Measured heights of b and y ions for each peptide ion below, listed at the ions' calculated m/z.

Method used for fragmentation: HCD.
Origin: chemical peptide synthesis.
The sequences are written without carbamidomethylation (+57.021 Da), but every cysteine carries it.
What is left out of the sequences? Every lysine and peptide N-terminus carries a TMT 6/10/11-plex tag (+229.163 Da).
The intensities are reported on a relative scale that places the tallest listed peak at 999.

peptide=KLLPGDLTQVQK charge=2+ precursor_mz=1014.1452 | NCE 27
376.276 250 y1
504.334 340 y2
587.428 350 b1
603.403 140 y3
700.512 330 b2
712.948 50 b9(2+)
731.461 50 y4
762.482 80 b10(2+)
813.596 999 b3
826.511 80 b11(2+)
832.509 110 y5
945.593 589 y6
1082.697 519 b6
1214.694 779 y9
1327.778 140 y10
1424.888 50 b9
1440.862 140 y11
1523.956 80 b10
1652.015 60 b11

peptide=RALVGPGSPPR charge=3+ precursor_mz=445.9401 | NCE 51
175.119 749 y1
193.639 999 b1(2+)
229.158 260 b2(2+)
272.172 280 y2
285.700 150 b3(2+)
305.669 20 y6(2+)
335.234 80 b4(2+)
363.745 400 b5(2+)
386.271 300 b1
440.782 210 b7(2+)
456.257 160 y4
457.308 160 b2
513.278 500 y5
570.393 140 b3
610.331 100 y6
667.352 140 y7
669.461 60 b4
726.482 180 b5
766.421 40 y8
880.557 20 b7

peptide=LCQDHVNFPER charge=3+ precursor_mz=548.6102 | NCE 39
175.119 450 y1
304.162 30 y2
343.254 170 b1
401.214 270 y3
442.218 599 b5(2+)
449.730 60 y7(2+)
491.753 60 b6(2+)
503.285 180 b2
548.283 340 y4
548.774 220 b7(2+)
622.308 50 b8(2+)
631.344 120 b3
651.288 30 y10(2+)
662.326 759 y5
746.370 999 b4
761.394 380 y6
883.429 80 b5
898.453 50 y7
1013.480 20 y8
1141.538 10 y9

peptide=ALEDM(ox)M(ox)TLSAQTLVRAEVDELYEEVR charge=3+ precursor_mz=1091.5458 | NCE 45
175.119 889 y1
274.187 899 y2
301.207 999 b1
403.230 260 y3
414.291 509 b2
532.273 100 y4
543.334 390 b3
658.361 959 b4
695.336 110 y5
754.373 30 y12(2+)
805.396 90 b5
808.420 270 y6
860.449 60 y14(2+)
937.463 739 y7
1010.521 100 y17(2+)
1052.490 140 y8
1053.479 70 b7
1054.037 40 y18(2+)
1110.579 150 y19(2+)
1111.074 170 b18(2+)
1151.558 180 y9
1161.103 40 y20(2+)
1280.600 120 y10
1351.638 230 y11

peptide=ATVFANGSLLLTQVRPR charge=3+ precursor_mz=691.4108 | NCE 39
175.119 250 y1
214.640 20 y3(2+)
264.174 120 y4(2+)
272.172 519 y2
301.207 270 b1
328.204 40 y5(2+)
378.727 150 y6(2+)
402.255 350 b2
428.273 110 y3
435.269 160 y7(2+)
491.811 160 y8(2+)
501.323 759 b3
527.341 150 y4
548.353 110 y9(2+)
591.870 50 y10(2+)
620.380 110 y11(2+)
648.392 999 b4
655.400 140 y5
677.402 180 y12(2+)
712.920 110 y13(2+)
719.429 999 b5
756.448 440 y6
786.454 220 y14(2+)
833.472 190 b6
835.989 120 y15(2+)
869.532 390 y7
886.513 260 y16(2+)
890.493 250 b7
901.030 100 b15(2+)
949.557 280 b16(2+)
977.525 619 b8
982.616 220 y8
1090.609 290 b9
1095.700 70 y9
1203.693 110 b10
1353.796 60 y12

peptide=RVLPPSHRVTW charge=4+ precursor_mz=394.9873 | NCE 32
193.639 100 b1(2+)
205.097 140 y1
243.174 90 b2(2+)
299.716 999 b3(2+)
306.145 60 y2
339.545 10 b7(3+)
348.242 410 b4(2+)
349.690 50 y5(2+)
391.579 440 b8(3+)
396.768 170 b5(2+)
424.601 80 b9(3+)
440.284 230 b6(2+)
441.733 30 y7(2+)
458.284 150 b10(3+)
490.259 40 y8(2+)
508.814 110 b7(2+)
561.314 210 y4
598.424 60 b3
698.373 210 y5
785.405 130 y6
879.561 30 b6
882.458 60 y7

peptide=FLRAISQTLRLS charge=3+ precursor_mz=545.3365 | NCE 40
106.050 119 y1
219.134 149 y2
323.716 447 b3(2+)
375.235 134 y3
377.239 507 b1
415.776 209 b5(2+)
459.292 179 b6(2+)
488.319 209 y4
490.323 462 b2
523.321 567 b7(2+)
573.845 939 b8(2+)
589.367 477 y5
629.385 984 y11(2+)
630.387 790 b9(2+)
717.425 552 y6
804.457 999 y7
917.541 194 y8
988.579 298 y9
1146.683 89 b8

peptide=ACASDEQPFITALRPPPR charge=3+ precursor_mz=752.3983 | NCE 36
175.119 390 y1
233.642 20 y4(2+)
272.172 70 y2
301.207 240 b1
311.693 30 y5(2+)
368.235 10 y6(2+)
369.224 70 y3
403.753 50 y7(2+)
454.277 40 y8(2+)
461.238 200 b2
466.277 959 y4
510.819 40 y9(2+)
532.275 230 b3
619.307 250 b4
622.378 40 y5
632.880 370 y11(2+)
696.909 280 y12(2+)
734.334 889 b5
735.462 30 y6
761.430 699 y13(2+)
806.500 60 y7
818.944 60 y14(2+)
862.460 110 y15(2+)
863.377 619 b6
895.459 360 b14(2+)
897.979 160 y16(2+)
907.547 190 y8
943.985 20 b15(2+)
977.994 270 y17(2+)
991.435 999 b7
1020.631 80 y9
1041.038 220 b17(2+)
1167.700 60 y10
1235.556 110 b9
1264.752 170 y11
1348.641 60 b10
1633.809 30 b13

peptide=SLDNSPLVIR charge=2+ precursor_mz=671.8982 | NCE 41
175.119 999 y1
288.203 170 y2
317.202 370 b1
387.271 80 y3
430.286 170 b2
500.355 30 y4
545.313 739 b3
597.408 250 y5
659.356 509 b4
684.440 140 y6
746.388 959 b5
798.483 799 y7
843.441 120 b6
913.510 130 y8
956.525 410 b7
1026.594 110 y9
1055.593 80 b8

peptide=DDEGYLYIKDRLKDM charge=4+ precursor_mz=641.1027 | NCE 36
446.268 999 y5(2+)
460.224 500 b2
646.288 749 b4
658.381 250 y12(3+)
701.396 500 y13(3+)
738.952 250 y8(2+)
778.424 250 b9(2+)
809.352 500 b5
820.484 250 y9(2+)
835.938 500 b10(2+)
922.436 250 b6

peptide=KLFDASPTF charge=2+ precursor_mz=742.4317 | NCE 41
166.086 40 y1
267.134 140 y2
364.187 90 y3
481.807 999 b4(2+)
517.326 160 b5(2+)
560.842 160 b6(2+)
587.428 200 b1
609.368 20 b7(2+)
659.892 10 b8(2+)
700.512 70 b2
847.581 40 b3
962.608 370 b4
1033.645 90 b5
1120.677 60 b6

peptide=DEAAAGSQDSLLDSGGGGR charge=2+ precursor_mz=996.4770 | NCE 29
175.119 178 y1
345.197 278 b1
474.240 333 b2
490.237 999 y6
545.277 278 b3
605.264 78 y7
616.314 344 b4
687.351 266 b5
718.348 78 y8
744.373 100 b6
831.405 155 b7
918.464 588 y10
959.463 144 b8
1033.491 133 y11
1074.490 522 b9
1161.522 133 b10
1248.582 67 y13
1274.606 166 b11
1305.603 255 y14
1376.640 233 y15
1387.690 100 b12
1447.677 166 y16
1502.717 544 b13
1518.714 189 y17
1647.757 166 y18